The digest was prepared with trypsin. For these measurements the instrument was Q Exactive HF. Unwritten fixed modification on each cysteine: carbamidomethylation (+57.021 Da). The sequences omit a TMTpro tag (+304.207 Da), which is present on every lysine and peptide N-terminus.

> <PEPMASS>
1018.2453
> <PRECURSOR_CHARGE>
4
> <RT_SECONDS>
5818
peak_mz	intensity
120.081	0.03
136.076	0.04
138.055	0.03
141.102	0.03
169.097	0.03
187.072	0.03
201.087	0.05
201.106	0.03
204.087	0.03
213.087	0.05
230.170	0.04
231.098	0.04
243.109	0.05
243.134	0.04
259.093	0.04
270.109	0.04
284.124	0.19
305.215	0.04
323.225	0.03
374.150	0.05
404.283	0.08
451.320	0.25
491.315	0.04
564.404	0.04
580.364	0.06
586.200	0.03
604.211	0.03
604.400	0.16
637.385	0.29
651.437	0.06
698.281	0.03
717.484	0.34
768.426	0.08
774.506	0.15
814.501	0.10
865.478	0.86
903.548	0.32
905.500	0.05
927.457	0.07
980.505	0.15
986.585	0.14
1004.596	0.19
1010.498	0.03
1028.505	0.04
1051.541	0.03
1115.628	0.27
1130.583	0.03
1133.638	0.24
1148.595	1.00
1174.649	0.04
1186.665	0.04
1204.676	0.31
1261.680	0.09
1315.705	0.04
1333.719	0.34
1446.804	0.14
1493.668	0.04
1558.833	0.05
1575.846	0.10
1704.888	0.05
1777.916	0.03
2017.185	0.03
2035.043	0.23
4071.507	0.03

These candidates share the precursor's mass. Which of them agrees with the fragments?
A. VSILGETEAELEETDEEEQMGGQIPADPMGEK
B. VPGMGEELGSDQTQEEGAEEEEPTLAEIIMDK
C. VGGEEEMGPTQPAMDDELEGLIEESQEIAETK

VSILGETEAELEETDEEEQMGGQIPADPMGEK, listed as A.

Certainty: 0.99
Fragment assignments: y1 (451.32); y2 (580.36); y3 (637.39); y4 (768.43); y5 (865.48); y6 (980.51); y7 (1051.54); y8 (1148.60); y9 (1261.68); b1 (404.28); b2 (491.32); b3 (604.40); b4 (717.48); b5 (774.51); b6 (903.55); b7 (1004.60); b8 (1133.64); b9 (1204.68); b10 (1333.72); b11 (1446.80); b12 (1575.85); b13 (1704.89); y8-H2O (1130.58); b7-H2O (986.59); b8-H2O (1115.63); b9-H2O (1186.67); b10-H2O (1315.71); internal PA-CO (141.10); internal PA (169.10); internal GE (187.07); internal EA (201.09); internal DP (213.09); internal ET (231.10); internal GGQ (243.11); internal EL (243.13); internal EE (259.09); internal PAD (284.12); internal QMGG (374.15); intact tag (305.22)